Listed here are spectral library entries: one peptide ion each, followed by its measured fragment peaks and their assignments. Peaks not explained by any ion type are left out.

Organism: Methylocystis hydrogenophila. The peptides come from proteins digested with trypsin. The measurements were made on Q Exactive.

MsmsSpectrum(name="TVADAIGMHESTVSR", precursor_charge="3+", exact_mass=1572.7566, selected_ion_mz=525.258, ions=[
    (173.128,100.0,"a2"),
    (175.119,6.6,"y1"),
    (187.071,6.0,"internal-AD"),
    (201.123,25.7,"b2"),
    (258.108,18.4,"internal-ADA"),
    (408.204,12.5,"y7++"),
    (502.235,15.6,"y9++"),
    (549.300,10.3,"y5"),
    (558.777,13.7,"y10++"),
    (594.295,19.5,"y11++"),
    (651.809,11.3,"y12++"),
    (678.337,17.8,"y6"),
    (687.327,45.1,"y13++"),
    (815.400,20.9,"y7"),
    (946.437,6.7,"y8"),
    (1003.461,31.7,"y9")
])
Chance of being right: 99%

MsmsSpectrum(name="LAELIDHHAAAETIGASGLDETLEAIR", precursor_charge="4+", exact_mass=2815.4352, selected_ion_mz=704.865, ions=[
    (245.077,13.1,"internal-DE"),
    (288.203,11.7,"y2"),
    (314.171,13.2,"b3"),
    (359.240,30.8,"y3"),
    (373.172,9.5,"internal-AAET"),
    (427.256,6.9,"b4"),
    (488.283,63.1,"y4"),
    (536.283,9.5,"b10++"),
    (571.801,10.5,"b11++"),
    (601.367,54.2,"y5"),
    (636.322,33.1,"b12++"),
    (677.841,72.1,"b13-H2O++"),
    (686.846,58.2,"b13++"),
    (702.414,61.2,"y6"),
    (734.383,21.7,"b14-H2O++"),
    (743.388,14.7,"b14++"),
    (762.893,7.5,"b15-H2O++"),
    (763.395,7.8,"b15-H2O++ iso1"),
    (771.898,72.1,"b15++"),
    (807.417,26.4,"b16++"),
    (813.446,11.1,"y7-H2O"),
    (831.456,46.5,"y7"),
    (841.926,11.5,"b17-H2O++"),
    (850.932,7.9,"b17++"),
    (870.439,27.9,"b18-H2O++"),
    (879.444,22.7,"b18++"),
    (928.471,18.1,"y8-H2O"),
    (946.484,100.0,"y8"),
    (993.500,9.8,"b20++"),
    (1000.519,7.9,"b9"),
    (1059.563,10.4,"y9"),
    (1071.552,10.5,"b10"),
    (1116.589,13.6,"y10"),
    (1142.594,7.4,"b11"),
    (1203.618,7.4,"y11"),
    (1271.639,9.8,"b12")
])
Chance of being right: 99%

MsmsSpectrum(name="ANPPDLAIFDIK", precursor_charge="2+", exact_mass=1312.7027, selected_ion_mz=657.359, ions=[
    (120.081,4.9,"immonium F"),
    (129.102,10.5,"y1-H2O"),
    (130.086,5.5,"y1-NH3"),
    (147.113,15.7,"y1"),
    (158.092,2.3,"a2"),
    (169.061,7.6,"b2-NH3"),
    (186.087,18.4,"b2"),
    (195.113,1.3,"internal-PP"),
    (213.087,2.7,"internal-PD"),
    (242.186,2.8,"y2-H2O"),
    (260.197,39.5,"y2"),
    (263.103,1.3,"internal-FD"),
    (266.114,1.2,"b3-NH3"),
    (283.139,1.2,"b3"),
    (310.140,4.9,"internal-PPD"),
    (326.172,1.6,"internal-PDL"),
    (375.225,2.0,"y3"),
    (397.208,2.3,"internal-PDLA"),
    (423.224,3.1,"internal-PPDL"),
    (494.262,4.3,"internal-PPDLA"),
    (510.295,1.7,"internal-PDLAI"),
    (516.293,15.8,"y9++"),
    (522.293,5.0,"y4"),
    (564.819,100.0,"y10++"),
    (607.345,5.2,"internal-PPDLAI"),
    (635.378,3.0,"y5"),
    (706.413,4.8,"y6"),
    (819.498,4.2,"y7"),
    (934.525,5.0,"y8"),
    (1031.577,23.2,"y9"),
    (1128.630,12.8,"y10")
])
Chance of being right: 99%

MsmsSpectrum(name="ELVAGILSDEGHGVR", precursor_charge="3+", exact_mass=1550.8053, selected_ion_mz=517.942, ions=[
    (143.118,37.4,"internal-VA-CO"),
    (171.113,24.8,"internal-VA"),
    (173.128,6.8,"internal-LS-CO"),
    (175.119,12.8,"y1"),
    (201.123,8.3,"internal-LS"),
    (215.139,83.5,"a2"),
    (225.123,13.0,"b2-H2O"),
    (228.134,17.2,"internal-VAG"),
    (242.150,30.2,"internal-AGI"),
    (243.134,44.9,"b2"),
    (324.192,28.6,"b3-H2O"),
    (327.670,6.9,"y6++"),
    (331.209,14.8,"y3"),
    (395.229,9.3,"b4-H2O"),
    (428.699,34.3,"y8++"),
    (452.250,9.2,"b5-H2O"),
    (468.269,7.7,"y4"),
    (476.235,8.9,"y9-H2O++"),
    (485.241,59.4,"y9++"),
    (525.289,21.1,"y5"),
    (541.784,8.9,"y10++"),
    (570.294,23.8,"y11++"),
    (605.812,25.2,"y12++"),
    (654.332,27.0,"y6"),
    (769.358,30.6,"y7"),
    (856.391,100.0,"y8"),
    (969.474,61.0,"y9")
])
Chance of being right: 99%

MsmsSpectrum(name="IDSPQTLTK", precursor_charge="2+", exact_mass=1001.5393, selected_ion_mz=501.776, ions=[
    (70.066,4.6,"immonium P"),
    (84.081,2.5,"immonium K-NH3"),
    (86.097,100.0,"immonium L/I"),
    (129.102,7.0,"y1-H2O"),
    (130.086,3.8,"y1-NH3"),
    (147.113,6.9,"y1"),
    (201.123,22.0,"a2"),
    (203.067,2.3,"internal-DS"),
    (226.119,3.0,"internal-PQ"),
    (229.118,36.4,"b2"),
    (248.161,5.7,"y2"),
    (309.157,1.9,"internal-PQT-H2O"),
    (316.149,4.5,"b3"),
    (327.166,2.9,"internal-PQT"),
    (344.206,12.0,"y6++"),
    (361.246,3.6,"y3"),
    (378.716,6.6,"y7-H2O++"),
    (387.720,6.0,"y7++"),
    (462.292,7.8,"y4"),
    (573.329,2.1,"y5-NH3"),
    (590.352,3.9,"y5"),
    (624.296,3.1,"b6-H2O"),
    (687.403,20.9,"y6"),
    (756.429,3.0,"y7-H2O"),
    (774.435,28.2,"y7"),
    (871.450,7.8,"y8-H2O"),
    (889.462,27.7,"y8")
])
Chance of being right: 99%